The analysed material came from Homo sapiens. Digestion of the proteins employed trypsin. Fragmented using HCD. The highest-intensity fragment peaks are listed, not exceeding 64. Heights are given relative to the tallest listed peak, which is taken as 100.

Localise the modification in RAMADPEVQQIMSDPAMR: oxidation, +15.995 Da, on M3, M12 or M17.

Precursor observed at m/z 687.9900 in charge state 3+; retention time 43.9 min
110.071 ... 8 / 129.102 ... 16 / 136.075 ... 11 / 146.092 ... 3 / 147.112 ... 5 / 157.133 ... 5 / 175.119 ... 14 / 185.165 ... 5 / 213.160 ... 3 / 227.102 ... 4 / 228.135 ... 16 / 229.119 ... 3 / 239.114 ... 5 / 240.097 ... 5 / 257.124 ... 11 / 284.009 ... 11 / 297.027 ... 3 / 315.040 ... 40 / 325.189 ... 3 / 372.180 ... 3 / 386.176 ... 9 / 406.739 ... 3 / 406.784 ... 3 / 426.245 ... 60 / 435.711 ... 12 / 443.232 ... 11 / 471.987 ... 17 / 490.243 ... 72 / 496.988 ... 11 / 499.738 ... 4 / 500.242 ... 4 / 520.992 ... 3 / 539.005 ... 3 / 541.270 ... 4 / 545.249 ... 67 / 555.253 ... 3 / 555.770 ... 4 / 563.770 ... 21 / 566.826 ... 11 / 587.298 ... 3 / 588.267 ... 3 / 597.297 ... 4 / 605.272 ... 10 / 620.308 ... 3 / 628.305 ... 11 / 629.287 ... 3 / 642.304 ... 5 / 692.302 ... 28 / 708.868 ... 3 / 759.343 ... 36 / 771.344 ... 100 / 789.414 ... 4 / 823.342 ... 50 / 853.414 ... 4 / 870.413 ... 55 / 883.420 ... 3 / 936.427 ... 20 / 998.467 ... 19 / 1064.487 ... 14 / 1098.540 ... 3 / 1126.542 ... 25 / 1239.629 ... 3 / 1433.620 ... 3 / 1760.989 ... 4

Localized to M17: RAMADPEVQQIMSDPAM(ox)R. There is a fit between y(4) at 490.243, y(5) at 605.272 and y(6) at 692.302 and M17, and none between y(4) at 490.243, y(5) at 605.272 and y(6) at 692.302 and M12. Fits M17, not M3: y(4) at 490.243, b(5) at 545.249 and b(7) at 771.344.

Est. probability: 99%
Ions assigned: y(1) 175.119; int PE 227.102; int VQ 228.135; int EV 229.119; int QQ 257.124; b(7)^2+ 386.176; y(4)-CH4SO 426.245; b(8)^2+ 435.711; y(4) 490.243; b(9)^2+ 499.738; b(9)^2+ isotope 500.242; y(5)-CH4SO 541.270; b(5) 545.249; b(10)-NH3^2+ 555.253; b(10)^2+ 563.770; y(10)-NH3^2+ 588.267; y(5) 605.272; b(11)^2+ 620.308; y(6)-CH4SO 628.305; b(6) 642.304; y(6) 692.302; y(7)-CH4SO 759.343; b(7) 771.344; y(7) 823.342; b(8) 870.413; y(8) 936.427; b(9) 998.467; y(9) 1064.487; a(10) 1098.540; b(10) 1126.542